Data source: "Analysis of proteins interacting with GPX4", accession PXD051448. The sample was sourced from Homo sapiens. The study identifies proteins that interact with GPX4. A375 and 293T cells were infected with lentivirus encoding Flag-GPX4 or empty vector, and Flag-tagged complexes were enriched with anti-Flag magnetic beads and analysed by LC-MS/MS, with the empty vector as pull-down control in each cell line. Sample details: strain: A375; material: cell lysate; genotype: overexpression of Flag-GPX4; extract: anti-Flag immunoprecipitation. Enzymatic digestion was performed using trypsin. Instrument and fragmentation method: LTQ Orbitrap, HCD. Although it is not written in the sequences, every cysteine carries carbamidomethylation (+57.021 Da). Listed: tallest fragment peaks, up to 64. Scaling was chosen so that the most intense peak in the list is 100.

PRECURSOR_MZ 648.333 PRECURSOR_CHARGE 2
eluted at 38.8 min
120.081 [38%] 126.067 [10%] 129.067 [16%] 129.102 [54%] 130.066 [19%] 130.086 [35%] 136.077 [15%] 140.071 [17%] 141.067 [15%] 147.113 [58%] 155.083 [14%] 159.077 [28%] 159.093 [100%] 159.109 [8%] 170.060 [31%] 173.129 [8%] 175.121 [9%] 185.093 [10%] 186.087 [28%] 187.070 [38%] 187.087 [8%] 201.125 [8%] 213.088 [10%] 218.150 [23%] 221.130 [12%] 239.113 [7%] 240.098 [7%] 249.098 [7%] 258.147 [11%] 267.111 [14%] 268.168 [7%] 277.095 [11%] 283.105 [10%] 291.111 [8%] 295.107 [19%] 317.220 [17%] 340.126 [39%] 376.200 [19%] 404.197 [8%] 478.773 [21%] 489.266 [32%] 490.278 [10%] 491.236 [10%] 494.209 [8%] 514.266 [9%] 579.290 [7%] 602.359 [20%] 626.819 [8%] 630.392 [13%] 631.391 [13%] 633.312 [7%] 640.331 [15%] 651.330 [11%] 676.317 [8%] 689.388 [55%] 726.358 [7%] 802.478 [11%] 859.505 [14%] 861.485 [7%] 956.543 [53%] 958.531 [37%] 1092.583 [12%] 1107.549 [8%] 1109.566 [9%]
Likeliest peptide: GEH[+15.9949]PGLSIGDVAK
Match probability: 90%
Calculated monoisotopic mass: 1294.6517 Da; Matched intensity: 48%; Cleavages seen: 10 of 12; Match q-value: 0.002; Measured neutral mass: 1294.651 Da
Annotation: 147.11 [y1] | 689.39 [y7] | 129.10 [y1-H2O] | 956.54 [y10] | 340.13 [b3] | 187.07 [b2] | 130.09 [y1-NH3] | 489.27 [y5] | 159.08 [a2] | 218.15 [y2] | 478.77 [y10++] | 602.36 [y6] | 317.22 [y3] | 155.08 [int PG] | 859.51 [y9] | 1092.58 [y11-NH3] | 802.48 [y8] | 258.15 [int GLS] | 283.11 [int EH[+15.9949]] | 676.32 [b7-H2O] | 404.20 [b8++] | 201.13 [y2-NH3] | 268.17 [int PGL]